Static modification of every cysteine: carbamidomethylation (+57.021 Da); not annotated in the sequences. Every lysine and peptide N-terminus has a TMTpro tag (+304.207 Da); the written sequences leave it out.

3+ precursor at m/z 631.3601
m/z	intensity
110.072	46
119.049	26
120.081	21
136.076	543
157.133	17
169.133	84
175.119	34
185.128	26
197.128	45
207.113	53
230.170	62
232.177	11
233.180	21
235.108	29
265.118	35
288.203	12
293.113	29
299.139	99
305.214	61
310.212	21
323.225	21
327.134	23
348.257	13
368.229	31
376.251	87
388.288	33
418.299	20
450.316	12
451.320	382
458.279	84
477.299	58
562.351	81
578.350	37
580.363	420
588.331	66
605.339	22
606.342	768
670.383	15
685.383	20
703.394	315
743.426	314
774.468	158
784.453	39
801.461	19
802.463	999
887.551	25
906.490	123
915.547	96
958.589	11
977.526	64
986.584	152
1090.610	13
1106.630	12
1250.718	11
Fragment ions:
Imm-Y: 136.076
int IA-CO: 157.133
int PV-CO: 169.133
int IA: 185.128
int PV: 197.128
int AY-CO: 207.113
int AY: 235.108
int YE-CO: 265.118
int YE: 293.113
int YY-CO: 299.139
whole tag: 305.214
int PVI: 310.212
int YY: 327.134
a1: 348.257
b1: 376.251
y1: 451.320
b2: 477.299
y2-H2O: 562.351
a3: 578.350
y2: 580.363
b3-H2O: 588.331
b3: 606.342
b4-H2O: 685.383
b4: 703.394
y3: 743.426
a5: 774.468
b5-H2O: 784.453
b5: 802.463
a6: 887.551
y4: 906.490
b6: 915.547
a7: 958.589
y5: 977.526
b7: 986.584
y6: 1090.610
Peptide candidates:
* ATEPVIAYYEK, almost certain
Mods: only the fixed ones | Elemental formula: C76[13C]14H140N14[15N]4O25 | Error: -0.2 ppm | Share of listed intensity explained: 91% | Bond coverage: 10 of 10 | Species: Python bivittatus | Order not shown by the fragments: none

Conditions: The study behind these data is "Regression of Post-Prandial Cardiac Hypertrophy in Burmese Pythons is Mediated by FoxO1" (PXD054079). Sample origin: Python bivittatus. Sample details: material: heart ventricle tissue; mixed: pooled feeding timepoints (TMT multiplex). Proteolysis: trypsin. The spectra were recorded on Q Exactive HF-X. Fragment peaks have been charge-reduced to 1+ wherever their charge could be determined.